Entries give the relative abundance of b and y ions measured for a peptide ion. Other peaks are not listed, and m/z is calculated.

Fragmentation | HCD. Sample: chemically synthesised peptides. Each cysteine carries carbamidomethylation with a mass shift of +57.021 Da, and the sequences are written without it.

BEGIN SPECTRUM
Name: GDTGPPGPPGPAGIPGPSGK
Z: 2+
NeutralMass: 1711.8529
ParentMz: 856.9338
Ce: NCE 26
# m/e, Height, assignment
147.113, 1, y1
204.134, 1, y2
274.103, 1, b3
291.166, 1, y3
331.125, 2, b4
388.219, 5, y4
428.178, 6, b5
445.241, 4, y5
525.230, 2, b6
542.293, 100, y6
566.311, 7, y13²⁺
582.252, 11, b7
594.822, 1, y14²⁺
643.349, 2, y15²⁺
655.377, 2, y7
679.305, 4, b8
691.875, 91, y16²⁺
712.399, 4, y8
720.386, 24, y17²⁺
770.910, 7, y18²⁺
776.357, 1, b9
833.379, 3, b10
880.489, 5, y10
937.510, 4, y11
1001.469, 3, b12
1034.563, 9, y12
1058.490, 2, b13
1131.616, 31, y13
1171.574, 41, b14
1188.637, 8, y14
1268.627, 1, b15
1285.690, 23, y15
1325.648, 1, b16
1382.743, 2, y16
1509.733, 1, b18
END SPECTRUM

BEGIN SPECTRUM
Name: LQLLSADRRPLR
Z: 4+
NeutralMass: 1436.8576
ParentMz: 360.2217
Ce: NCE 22
# m/e, Height, assignment
175.119, 1, y1
233.158, 5, y5³⁺
242.150, 7, b2
271.182, 1, y4²⁺
288.203, 1, y2
295.179, 1, y7³⁺
324.190, 2, y8³⁺
349.233, 15, y5²⁺
351.877, 1, b9³⁺
355.234, 1, b3
361.884, 9, y9³⁺
384.228, 1, b10³⁺
385.256, 1, y3
399.579, 100, y10³⁺
406.746, 1, y6²⁺
421.923, 1, b11³⁺
442.265, 53, y7²⁺
442.265, 53, y11³⁺
485.781, 3, y8²⁺
541.357, 1, y4
542.323, 3, y9²⁺
575.838, 1, b10²⁺
598.865, 1, y10²⁺
END SPECTRUM

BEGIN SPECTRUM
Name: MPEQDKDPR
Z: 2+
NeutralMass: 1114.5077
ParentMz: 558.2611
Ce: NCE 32
# m/e, Height, assignment
175.119, 5, y1
229.101, 1, b2
272.172, 100, y2
358.143, 2, b3
486.202, 1, b4
492.741, 1, y8²⁺
515.294, 1, y4
601.229, 3, b5
630.321, 1, y5
729.324, 2, b6
758.379, 1, y6
844.351, 29, b7
887.422, 2, y7
984.474, 2, y8
END SPECTRUM

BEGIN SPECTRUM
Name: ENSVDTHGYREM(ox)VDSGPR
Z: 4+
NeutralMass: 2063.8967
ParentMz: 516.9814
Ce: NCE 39
# m/e, Height, assignment
175.119, 48, y1
244.093, 7, b2
272.172, 7, y2
329.193, 10, y3
416.225, 100, y4
428.200, 5, y11³⁺
473.886, 56, y12³⁺
507.569, 15, y13³⁺
531.252, 18, y5
545.911, 18, y14³⁺
613.285, 11, y10²⁺
630.321, 13, y6
641.796, 97, y11²⁺
710.325, 21, y12²⁺
760.849, 12, y13²⁺
777.356, 7, y7
818.363, 12, y14²⁺
END SPECTRUM

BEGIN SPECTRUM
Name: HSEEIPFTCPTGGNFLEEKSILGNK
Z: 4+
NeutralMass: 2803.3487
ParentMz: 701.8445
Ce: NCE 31
# m/e, Height, assignment
131.081, 1, y2²⁺
147.113, 17, y1
225.098, 5, b2
261.156, 6, y2
318.177, 19, y3
347.164, 13, b6²⁺
431.261, 10, y4
471.222, 6, b8²⁺
483.183, 15, b4
509.282, 2, y9²⁺
568.637, 24, y16³⁺
596.267, 64, b5
621.980, 10, y17³⁺
631.377, 7, y6
639.359, 6, y11²⁺
693.320, 6, b6
696.380, 10, y12²⁺
724.891, 5, y13²⁺
753.402, 19, y14²⁺
759.472, 3, y7
803.925, 18, y15²⁺
840.389, 12, b7
852.452, 100, y16²⁺
932.467, 17, y17²⁺
941.436, 15, b8
982.991, 4, y18²⁺
1017.557, 7, y9
1130.642, 5, y10
END SPECTRUM

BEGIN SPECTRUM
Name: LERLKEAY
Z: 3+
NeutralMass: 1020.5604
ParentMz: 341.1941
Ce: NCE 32
# m/e, Height, assignment
182.081, 100, y1
243.134, 5, b2
253.118, 21, y2
385.232, 7, b6²⁺
390.224, 7, y6²⁺
399.235, 26, b3
420.751, 5, b7²⁺
454.745, 26, y7²⁺
512.319, 6, b4
640.414, 8, b5
769.457, 2, b6
END SPECTRUM

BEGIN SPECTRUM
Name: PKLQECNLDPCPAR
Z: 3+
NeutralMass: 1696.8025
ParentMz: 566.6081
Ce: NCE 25
# m/e, Height, assignment
172.108, 1, y3²⁺
175.119, 2, y1
226.155, 4, b2
252.123, 1, y4²⁺
300.650, 48, y5²⁺
339.239, 1, b3
343.209, 11, y3
358.163, 7, y6²⁺
435.711, 8, b7²⁺
467.298, 4, b4
492.253, 9, b8²⁺
503.239, 3, y4
549.766, 66, b9²⁺
596.340, 3, b5
600.292, 100, y5
715.319, 19, y6
756.371, 2, b6
828.403, 3, y7
870.414, 8, b7
942.446, 1, y8
983.498, 4, b8
1098.525, 16, b9
END SPECTRUM

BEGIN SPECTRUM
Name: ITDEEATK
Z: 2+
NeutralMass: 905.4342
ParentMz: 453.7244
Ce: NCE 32
# m/e, Height, assignment
147.113, 18, y1
215.139, 21, b2
248.160, 22, y2
319.198, 17, y3
448.240, 8, y4
577.283, 23, y5
692.310, 69, y6
793.357, 100, y7
END SPECTRUM

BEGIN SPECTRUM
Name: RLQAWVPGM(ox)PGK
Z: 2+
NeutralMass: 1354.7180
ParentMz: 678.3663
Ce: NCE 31
# m/e, Height, assignment
147.113, 17, y1
204.134, 15, y2
270.192, 1, b2
301.187, 100, y3
398.251, 2, b3
448.222, 3, y4
454.759, 2, b8²⁺
469.288, 2, b4
505.244, 2, y5
528.276, 1, b9²⁺
602.297, 34, y6
655.367, 16, b5
701.365, 3, y7
754.436, 81, b6
887.444, 2, y8
908.510, 16, b8
1055.546, 43, b9
1199.624, 1, y11
1209.620, 3, b11
END SPECTRUM